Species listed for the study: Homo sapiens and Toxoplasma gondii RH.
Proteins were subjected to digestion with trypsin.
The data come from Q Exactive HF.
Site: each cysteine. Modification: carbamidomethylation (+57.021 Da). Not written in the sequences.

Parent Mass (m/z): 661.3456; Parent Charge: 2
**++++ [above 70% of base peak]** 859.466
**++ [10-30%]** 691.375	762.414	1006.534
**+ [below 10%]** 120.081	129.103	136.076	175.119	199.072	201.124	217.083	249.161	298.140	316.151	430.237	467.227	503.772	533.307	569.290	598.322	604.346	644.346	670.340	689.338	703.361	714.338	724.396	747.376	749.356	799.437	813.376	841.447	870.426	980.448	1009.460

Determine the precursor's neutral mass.
It comes to 1320.677 Da, via (m/z − 1.00728) × 2.

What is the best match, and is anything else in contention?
{"DTVFPASASALSR": "confident"}

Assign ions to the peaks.
mz,ion
120.081,imm F
175.119,y1
199.072,b2-H2O
201.124,internal TV
217.083,b2
298.140,b3-H2O
316.151,b3
430.237,y9++
503.772,y10++
533.307,y5
604.346,y6
691.375,y7
762.414,y8
859.466,y9
1006.534,y10